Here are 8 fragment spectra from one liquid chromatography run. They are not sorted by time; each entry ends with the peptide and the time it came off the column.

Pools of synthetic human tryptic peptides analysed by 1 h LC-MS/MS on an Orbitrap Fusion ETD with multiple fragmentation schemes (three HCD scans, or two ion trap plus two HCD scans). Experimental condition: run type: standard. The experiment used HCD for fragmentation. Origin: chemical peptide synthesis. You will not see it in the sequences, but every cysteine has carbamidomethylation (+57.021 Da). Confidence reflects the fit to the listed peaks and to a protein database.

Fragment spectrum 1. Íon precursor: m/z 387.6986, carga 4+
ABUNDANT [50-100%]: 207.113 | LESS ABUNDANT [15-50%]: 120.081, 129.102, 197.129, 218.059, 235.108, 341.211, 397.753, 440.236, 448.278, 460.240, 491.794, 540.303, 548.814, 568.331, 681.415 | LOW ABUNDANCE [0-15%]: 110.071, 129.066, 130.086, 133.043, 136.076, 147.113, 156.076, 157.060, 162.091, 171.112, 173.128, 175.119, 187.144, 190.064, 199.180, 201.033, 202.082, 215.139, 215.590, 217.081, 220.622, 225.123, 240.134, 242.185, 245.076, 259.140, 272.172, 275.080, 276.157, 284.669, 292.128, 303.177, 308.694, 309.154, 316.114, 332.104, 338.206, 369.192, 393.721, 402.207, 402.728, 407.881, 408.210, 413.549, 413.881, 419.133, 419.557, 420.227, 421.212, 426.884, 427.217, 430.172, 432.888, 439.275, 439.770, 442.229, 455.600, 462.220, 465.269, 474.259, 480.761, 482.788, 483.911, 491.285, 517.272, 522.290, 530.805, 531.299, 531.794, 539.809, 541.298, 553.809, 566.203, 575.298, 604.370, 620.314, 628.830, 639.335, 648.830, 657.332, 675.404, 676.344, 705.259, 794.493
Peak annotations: a2 207.113; y3 440.236; y4 568.331; imm(F) 120.081; y6++ 397.753; y9-NH3++ 540.303; y7++ 448.278; y9++ 548.814; int(TL-H2O) 197.129; y5++ 341.211; y5 681.415; b2 235.108; y8++ 491.794; int(GC) 218.059; y4++ 284.669; y1 175.119; y2 303.177; y9-H2O++ 539.809; int(TL) 215.139; int(TL-CO) 187.144; y3++ 220.622; y7-H2O++ 439.275; int(GC-CO) 190.064; y11-NH3++ 648.830; y6 794.493; imm(C(cam)) 133.043; y10-NH3++ 620.314; imm(H) 110.071; y4-NH3++ 276.157; int(GCN) 332.104; y8-H2O++ 482.788; y10+++ 419.557; int(NS) 202.082; int(CN) 275.080; b5 566.203; int(IK) 242.185; b3 292.128; int(GCNS) 419.133; y10++ 628.830
Call: SFGCNSTLIKHQR, probability 0.99
tR = 19.6 min

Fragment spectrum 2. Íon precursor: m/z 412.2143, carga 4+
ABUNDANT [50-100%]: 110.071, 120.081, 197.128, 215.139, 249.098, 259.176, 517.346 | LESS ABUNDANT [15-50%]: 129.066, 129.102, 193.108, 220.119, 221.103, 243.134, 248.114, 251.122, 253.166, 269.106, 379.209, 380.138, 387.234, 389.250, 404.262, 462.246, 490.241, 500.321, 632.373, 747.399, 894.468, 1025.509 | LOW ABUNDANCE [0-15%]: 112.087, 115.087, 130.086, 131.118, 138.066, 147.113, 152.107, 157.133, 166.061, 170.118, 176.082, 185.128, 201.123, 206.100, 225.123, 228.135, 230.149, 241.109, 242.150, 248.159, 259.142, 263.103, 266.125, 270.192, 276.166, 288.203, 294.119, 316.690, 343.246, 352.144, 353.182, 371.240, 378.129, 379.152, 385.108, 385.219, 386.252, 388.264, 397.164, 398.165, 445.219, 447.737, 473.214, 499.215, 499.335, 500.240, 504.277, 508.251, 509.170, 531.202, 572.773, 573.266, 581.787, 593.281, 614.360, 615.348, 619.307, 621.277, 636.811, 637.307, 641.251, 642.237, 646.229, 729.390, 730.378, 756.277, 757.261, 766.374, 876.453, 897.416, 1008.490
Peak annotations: imm(H) 110.071; y4 517.346; a2 215.139; imm(F) 120.081; y4++ 259.176; y7 894.468; y5 632.373; int(HM) 269.106; y3 404.262; y6 747.399; y8 1025.509; y1-H2O 129.102; b2 243.134; y3-NH3 387.234; y4-NH3 500.321; int(IQH) 379.209; int(LR) 270.192; int(QH) 266.125; b2-H2O 225.123; y1-NH3 130.086; y2 248.159; y1 147.113; y3-H2O 386.252; y9++ 581.787; y4-H2O 499.335; int(QHM) 397.164; int(FDD) 378.129; y10-NH3++ 637.307; y5-NH3 615.348; y5++ 316.690; int(IQ) 242.150; y6-NH3 730.378; int(HMFD) 531.202; int(LRT) 371.240; y2-H2O 230.149; y6-H2O 729.390; y7++ 447.737; int(DLR) 385.219; y7-H2O 876.453; int(EIQH) 508.251; y10-H2O++ 636.811; y5-H2O 614.360; y8-NH3 1008.490; int(FD) 263.103; imm(R-NH3) 112.087; int(MFDD) 509.170
Call: LEIQHMFDDLRTK, probability 0.99
tR = 41.4 min

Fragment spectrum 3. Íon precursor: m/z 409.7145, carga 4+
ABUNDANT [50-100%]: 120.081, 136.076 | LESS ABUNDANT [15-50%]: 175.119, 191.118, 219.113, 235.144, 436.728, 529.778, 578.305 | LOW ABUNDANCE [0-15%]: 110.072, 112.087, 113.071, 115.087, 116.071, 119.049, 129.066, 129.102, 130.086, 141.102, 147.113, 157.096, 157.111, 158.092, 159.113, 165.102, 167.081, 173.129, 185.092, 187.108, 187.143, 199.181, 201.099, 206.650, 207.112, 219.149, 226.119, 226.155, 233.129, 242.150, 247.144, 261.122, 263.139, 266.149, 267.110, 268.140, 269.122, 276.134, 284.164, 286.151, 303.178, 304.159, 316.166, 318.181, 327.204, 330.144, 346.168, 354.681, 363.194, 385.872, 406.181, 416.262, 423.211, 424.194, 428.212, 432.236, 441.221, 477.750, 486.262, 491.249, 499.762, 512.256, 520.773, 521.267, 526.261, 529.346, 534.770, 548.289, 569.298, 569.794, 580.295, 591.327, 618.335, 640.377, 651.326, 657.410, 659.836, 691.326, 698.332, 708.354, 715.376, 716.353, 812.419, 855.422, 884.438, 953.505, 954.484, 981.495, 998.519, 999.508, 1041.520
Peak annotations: imm(F) 120.081; imm(Y) 136.076; a2 191.118; y1 175.119; y8++ 529.778; b2 219.113; y6++ 436.728; int(VY-CO) 235.144; int(FV-CO) 219.149; y7++ 486.262; y3 441.221; y6-NH3 855.422; y9-NH3++ 569.794; b3 318.181; y9-H2O++ 569.298; int(SV-CO) 159.113; int(PS) 185.092; y10++ 659.836; y2-H2O 286.151; y8-NH3++ 521.267; y6-NH3++ 428.212; imm(H) 110.072; y5-NH3 708.354; int(PS-H2O) 167.081; int(PS-CO) 157.096; int(FV) 247.144; y4-NH3 580.295; y8-NH3 1041.520; y2 304.159; imm(R-NH3) 112.087; y1-NH3 158.092; y5++ 363.194; y8-H2O++ 520.773; int(FQ) 276.134; int(SV) 187.108; y3-NH3 424.194; y7-NH3++ 477.750; y7-NH3 954.484; int(FQR) 432.236; int(VY) 263.139; y9+++ 385.872; y3-H2O 423.211; int(YP) 261.122; int(YP-CO) 233.129; y5-NH3++ 354.681; int(HE) 267.110; y10-NH3++ 651.326; y7-H2O 953.505
Call: AFVYPSVFQRHER, probability 0.99
tR = 33.1 min

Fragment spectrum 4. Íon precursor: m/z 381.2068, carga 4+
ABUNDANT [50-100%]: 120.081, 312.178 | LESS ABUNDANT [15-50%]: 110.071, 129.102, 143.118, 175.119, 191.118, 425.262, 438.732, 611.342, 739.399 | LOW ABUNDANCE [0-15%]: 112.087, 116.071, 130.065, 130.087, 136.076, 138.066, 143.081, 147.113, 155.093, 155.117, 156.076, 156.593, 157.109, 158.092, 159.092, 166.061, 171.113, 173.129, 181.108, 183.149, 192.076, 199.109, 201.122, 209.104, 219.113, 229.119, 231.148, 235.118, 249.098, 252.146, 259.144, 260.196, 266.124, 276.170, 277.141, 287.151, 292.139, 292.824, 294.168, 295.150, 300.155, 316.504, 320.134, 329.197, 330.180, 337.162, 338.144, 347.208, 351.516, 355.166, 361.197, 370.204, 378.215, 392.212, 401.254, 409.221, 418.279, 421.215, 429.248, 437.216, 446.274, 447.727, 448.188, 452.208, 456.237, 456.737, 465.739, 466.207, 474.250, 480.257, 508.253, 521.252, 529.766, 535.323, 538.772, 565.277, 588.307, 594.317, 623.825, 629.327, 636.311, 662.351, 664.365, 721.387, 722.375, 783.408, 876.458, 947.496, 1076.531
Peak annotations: imm(F) 120.081; y2 312.178; imm(H) 110.071; y5 739.399; y1 175.119; y4 611.342; y6++ 438.732; y3 425.262; int(AV-CO) 143.118; int(FA-CO) 191.118; int(AH) 209.104; y9++ 588.307; y8-H2O++ 529.766; y6 876.458; y7++ 474.250; int(FA) 219.113; int(AHQ) 337.162; int(HQ) 266.124; int(AV) 171.113; y5-NH3 722.375; b3-NH3 330.180; y8++ 538.772; y10++ 623.825; y2-NH3 295.150; imm(W) 159.092; y7 947.496; int(EAH-H2O) 320.134; int(AH-CO) 181.108; y6+++ 292.824; y2-H2O 294.168; int(EAH) 338.144; b3 347.208; b2-NH3 259.144; int(VE-CO) 201.122; int(VE) 229.119; int(AVE) 300.155; b4 446.274; y2++ 156.593; b7 783.408; int(VEAH) 437.216; b7++ 392.212; b8-NH3++ 447.727; b8++ M+1 456.737; y4-NH3 594.317; b4-NH3 429.248; b8++ 456.237; y8 1076.531; y1-NH3 158.092; int(EAHQ) 466.207; b2 276.170; y5++ 370.204; imm(R-NH3) 112.087; b6-NH3 629.327; a4 418.279; y7-NH3++ 465.739; b3-H2O 329.197; y7+++ 316.504; y1-H2O 157.109
Call: KFAVEAHQWIHR, probability 0.99
tR = 26.0 min

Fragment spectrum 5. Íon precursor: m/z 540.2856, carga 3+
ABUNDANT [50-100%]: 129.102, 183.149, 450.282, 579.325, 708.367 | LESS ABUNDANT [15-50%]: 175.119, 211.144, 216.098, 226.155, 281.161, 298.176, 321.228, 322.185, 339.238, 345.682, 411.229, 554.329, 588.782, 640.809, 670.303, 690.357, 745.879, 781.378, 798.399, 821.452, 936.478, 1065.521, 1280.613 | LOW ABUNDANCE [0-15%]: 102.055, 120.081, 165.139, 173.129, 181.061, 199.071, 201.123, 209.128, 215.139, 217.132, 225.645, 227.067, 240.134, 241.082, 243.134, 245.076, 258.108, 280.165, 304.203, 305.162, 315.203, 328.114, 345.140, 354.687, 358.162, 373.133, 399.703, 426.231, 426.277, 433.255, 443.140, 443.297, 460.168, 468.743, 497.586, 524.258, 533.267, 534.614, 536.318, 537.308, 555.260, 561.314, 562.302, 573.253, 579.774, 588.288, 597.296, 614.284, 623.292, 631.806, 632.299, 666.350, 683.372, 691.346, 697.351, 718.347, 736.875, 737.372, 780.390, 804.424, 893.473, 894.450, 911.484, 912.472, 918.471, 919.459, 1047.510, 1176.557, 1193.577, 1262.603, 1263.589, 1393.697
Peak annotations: y4 579.325; y5 708.367; int(PL-CO) 183.149; y3 450.282; b7 798.399; y10 1280.613; y6 821.452; y7 936.478; y2 322.185; y8 1065.521; y1 175.119; int(PL) 211.144; y10++ 640.809; int(SQ) 216.098; y5-H2O++ 345.682; b3-H2O 321.228; y12++ 745.879; int(PLSQED) 670.303; y5-H2O 690.357; y9-NH3++ 588.782; y4-H2O++ 281.161; b3 339.238; b7-NH3 781.378; y6++ 411.229; b5 554.329; int(PLS) 298.176; b2 226.155; y11++ 697.351; y9 1193.577; int(LS) 201.123; y5-NH3 691.346; y4-H2O 561.314; int(SQED) 460.168; y4-NH3 562.302; b7-H2O 780.390; b6 683.372; y11 1393.697; int(LE-CO) 215.139; y9-H2O++ 588.288; b8 911.484; y8-H2O 1047.510; y9-NH3 1176.557; y12-H2O++ M+1 737.372; y10-NH3 1263.589; y3-NH3 433.255; y12-H2O++ 736.875; b2-NH3 209.128; b5-NH3 537.308; int(SQE) 345.140; b6-NH3 666.350; y10-H2O++ 631.806; int(PLSQ) 426.231; int(LE) 243.134; y3-NH3++ 217.132; y9++ 597.296; y8++ 533.267; y7++ 468.743; int(PLS-H2O) 280.165; y7-NH3 919.459; y10-NH3++ 632.299; imm(E) 102.055; imm(F) 120.081; y10-H2O 1262.603; y2-NH3 305.162; int(QED) 373.133; b5-H2O 536.318; y8-H2O++ 524.258; y12+++ 497.586; y3++ 225.645; int(ED-H2O) 227.067; b8-H2O 893.473; y7-H2O 918.471; y5++ 354.687; int(LS-CO) 173.129; p-NH3+++ 534.614; b8-NH3 894.450; int(ED) 245.076; b7++ 399.703; int(QE) 258.108; int(EDL) 358.162; y6-NH3 804.424
Call: KPLSQEDLEEKFR, probability 0.99
tR = 27.8 min

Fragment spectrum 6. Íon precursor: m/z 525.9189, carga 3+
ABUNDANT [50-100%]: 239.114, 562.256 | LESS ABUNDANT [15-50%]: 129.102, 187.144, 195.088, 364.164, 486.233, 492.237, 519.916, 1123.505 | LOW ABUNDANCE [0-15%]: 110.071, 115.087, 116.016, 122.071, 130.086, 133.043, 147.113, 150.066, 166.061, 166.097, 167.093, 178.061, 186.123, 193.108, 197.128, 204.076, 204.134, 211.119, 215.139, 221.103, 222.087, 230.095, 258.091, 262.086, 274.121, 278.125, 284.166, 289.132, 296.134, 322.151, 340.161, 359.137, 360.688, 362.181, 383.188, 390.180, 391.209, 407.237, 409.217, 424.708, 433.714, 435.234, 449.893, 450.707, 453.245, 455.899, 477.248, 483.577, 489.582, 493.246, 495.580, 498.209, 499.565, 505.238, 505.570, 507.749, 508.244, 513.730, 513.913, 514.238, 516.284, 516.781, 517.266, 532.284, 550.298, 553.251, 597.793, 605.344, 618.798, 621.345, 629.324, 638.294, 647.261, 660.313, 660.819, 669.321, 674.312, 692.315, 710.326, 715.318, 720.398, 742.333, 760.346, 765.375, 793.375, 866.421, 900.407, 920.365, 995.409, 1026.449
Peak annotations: y9++ 562.256; b2 239.114; p-H2O+++ 519.916; int(TL-CO) 187.144; y12+++ 492.237; y9 1123.505; y3 364.164; y1-H2O 129.102; y4 477.248; y7 866.421; y10++ 618.798; y11++ 669.321; y6 765.375; b4 453.245; y5 605.344; b3 340.161; y2 204.134; imm(H) 110.071; b4-H2O 435.234; y9-H2O++ 553.251; imm(C(cam)) 133.043; a2 211.119; y8++ 513.730; y8 1026.449; b3-H2O 322.151; int(PC) 258.091; int(TL) 215.139; y1 147.113; b2-H2O 221.103; int(PC-CO) 230.095; int(PCTCKI) 760.346; y6++ 383.188; int(PCTCK) 647.261; y1-NH3 130.086; y11-H2O++ M+1 660.819; y11-H2O++ 660.313; y7++ 433.714; b6 710.326; b6-H2O 692.315; int(CK) 289.132; y2-H2O 186.123; int(IC) 274.121; b5 550.298; y7-H2O++ 424.708; int(CT) 262.086; b5-H2O 532.284; int(PCT) 359.137; int(TCK) 390.180; b10-H2O++ 597.793; b12++ 715.318; int(TL-H2O) 197.128
Call: THTLPCTCKICGK, probability 0.99
tR = 18.1 min

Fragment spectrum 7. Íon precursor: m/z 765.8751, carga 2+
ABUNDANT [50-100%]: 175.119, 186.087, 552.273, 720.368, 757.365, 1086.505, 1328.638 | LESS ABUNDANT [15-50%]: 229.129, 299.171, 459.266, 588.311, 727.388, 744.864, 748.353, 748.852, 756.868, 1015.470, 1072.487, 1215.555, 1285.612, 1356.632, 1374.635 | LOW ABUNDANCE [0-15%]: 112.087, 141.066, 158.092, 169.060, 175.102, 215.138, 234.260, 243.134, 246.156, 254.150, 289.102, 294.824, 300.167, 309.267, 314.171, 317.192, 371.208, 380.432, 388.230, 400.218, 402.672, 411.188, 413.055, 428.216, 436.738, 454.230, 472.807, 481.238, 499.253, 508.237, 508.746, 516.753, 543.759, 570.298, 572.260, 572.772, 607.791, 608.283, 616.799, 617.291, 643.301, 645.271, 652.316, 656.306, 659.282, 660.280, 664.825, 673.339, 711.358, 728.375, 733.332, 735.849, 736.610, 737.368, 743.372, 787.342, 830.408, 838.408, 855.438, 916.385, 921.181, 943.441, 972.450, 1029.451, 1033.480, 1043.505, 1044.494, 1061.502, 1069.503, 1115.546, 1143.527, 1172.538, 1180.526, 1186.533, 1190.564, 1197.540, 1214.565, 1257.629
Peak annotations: y10++ 552.273; p-NH3++ 757.365; b2 186.087; y1 175.119; y10-NH3 1086.505; y12-NH3 1328.638; y11-NH3 1215.555; y5 459.266; b13 1356.632; y9-NH3 1015.470; p-H2O++ 756.868; b3 299.171; b9 1072.487; y6 588.311; b12 1285.612; y7-NH3 727.388; y2-NH3 229.129; y8-NH3 855.438; y12++ 673.339; y3 317.192; b2-NH3 169.060; y4 388.230; b11 1214.565; b8 943.441; a2 158.092; a9 1044.494; int(LE) 243.134; y3-NH3 300.167; b4 428.216; y2 246.156; y12-NH3++ 664.825; y11++ 616.799; y10-NH3++ 543.759; b11-NH3 1197.540; b4-NH3 411.188; b10 1143.527; y11-NH3++ 608.283; y13++ 737.368; int(LEA) 314.171; imm(R-NH3) 112.087; b7 787.342; y9++ 516.753; y8++ 436.738; b12++ 643.301; b5 499.253; int(LE-CO) 215.138; b11++ 607.791; y4-NH3 371.208; y6-H2O 570.298; a4 400.218; b6 659.282; b5-H2O 481.238; y9-NH3++ 508.237; b10++ 572.260
Call: GQLEACQREAAAAR, probability 0.99
tR = 17.0 min

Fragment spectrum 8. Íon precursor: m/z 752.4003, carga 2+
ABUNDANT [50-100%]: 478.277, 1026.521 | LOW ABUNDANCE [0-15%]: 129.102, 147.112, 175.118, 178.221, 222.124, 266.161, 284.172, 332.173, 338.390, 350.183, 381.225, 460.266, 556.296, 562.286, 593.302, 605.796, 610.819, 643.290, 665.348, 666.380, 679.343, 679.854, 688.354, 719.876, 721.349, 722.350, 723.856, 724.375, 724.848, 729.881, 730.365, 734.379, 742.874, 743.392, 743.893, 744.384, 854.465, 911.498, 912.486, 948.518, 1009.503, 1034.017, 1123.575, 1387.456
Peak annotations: b9 1026.521; y4 478.277; p-NH3++ 743.893; p-H2O++ 743.392; y11++ 666.380; y2 284.172; b12++ 679.343; y4-H2O 460.266; y3 381.225; b8 911.498; y2-H2O 266.161; y1-H2O 129.102; b10 1123.575; int(PPH) 332.173; y5 593.302; y8 948.518; b9-NH3 1009.503; b10++ 562.286; y1 147.112; y6 722.350; b11++ 610.819
Call: GDLNRIIEDPPHK, probability 0.99
tR = 26.5 min